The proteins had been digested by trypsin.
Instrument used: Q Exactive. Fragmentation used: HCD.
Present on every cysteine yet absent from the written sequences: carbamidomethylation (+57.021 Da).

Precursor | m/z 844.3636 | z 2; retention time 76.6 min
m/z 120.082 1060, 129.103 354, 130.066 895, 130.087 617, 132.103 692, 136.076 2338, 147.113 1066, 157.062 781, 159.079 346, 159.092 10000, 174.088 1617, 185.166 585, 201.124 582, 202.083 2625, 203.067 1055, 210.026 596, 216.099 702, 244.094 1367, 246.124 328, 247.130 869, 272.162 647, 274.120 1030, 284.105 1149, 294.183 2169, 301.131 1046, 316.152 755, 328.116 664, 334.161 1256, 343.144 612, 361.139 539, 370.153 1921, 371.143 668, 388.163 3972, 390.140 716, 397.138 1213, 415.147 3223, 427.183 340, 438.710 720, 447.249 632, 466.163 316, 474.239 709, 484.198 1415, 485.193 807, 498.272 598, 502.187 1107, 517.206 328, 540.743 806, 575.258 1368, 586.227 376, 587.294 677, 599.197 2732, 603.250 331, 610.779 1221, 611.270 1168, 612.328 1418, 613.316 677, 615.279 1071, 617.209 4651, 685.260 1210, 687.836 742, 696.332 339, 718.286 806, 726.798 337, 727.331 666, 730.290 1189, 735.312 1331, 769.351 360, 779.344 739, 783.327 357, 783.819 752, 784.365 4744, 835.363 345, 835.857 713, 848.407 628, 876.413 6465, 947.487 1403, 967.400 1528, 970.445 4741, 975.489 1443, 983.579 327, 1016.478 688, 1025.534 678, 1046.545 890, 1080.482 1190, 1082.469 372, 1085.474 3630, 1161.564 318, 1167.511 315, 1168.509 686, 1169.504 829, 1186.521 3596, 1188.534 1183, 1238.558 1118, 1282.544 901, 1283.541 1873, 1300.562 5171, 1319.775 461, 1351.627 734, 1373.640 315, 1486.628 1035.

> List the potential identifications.
NSWNTDWGDNGFFK
How sure: almost certain, 99%

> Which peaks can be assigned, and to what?
immonium F = 120.082; y1-H2O = 129.103; y1-NH3 = 130.087; y1 = 147.113; immonium W = 159.092; a2 = 174.088; b2 = 202.083; internal NT = 216.099; internal SW-CO = 246.124; internal SW = 274.120; y2 = 294.183; internal WN = 301.131; b3-H2O = 370.153; b3 = 388.163; b4-H2O = 484.198; y4 = 498.272; internal WNTD = 517.206; a5 = 575.258; b5-NH3 = 586.227; b5 = 603.250; b6 = 718.286; y12-NH3(2+) = 735.312; y7 = 784.365; precursor-H2O(2+) = 835.363; precursor-NH3(2+) = 835.857; y8 = 970.445; y9 = 1085.474; y10-H2O = 1168.509; y10-NH3 = 1169.504; y10 = 1186.521; y11-H2O = 1282.544; y11-NH3 = 1283.541; y11 = 1300.562

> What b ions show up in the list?
b2, b3, b5 and b6.

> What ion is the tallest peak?
m/z 159.092 corresponds to immonium W, i.e. the immonium ion of tryptophan.

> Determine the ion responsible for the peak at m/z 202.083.
m/z 202.083 is identified as b2, representing the first 2 residues (NS), charge 1+.

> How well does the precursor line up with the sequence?
theoretical_mz=844.3604; error=+3.8 ppm.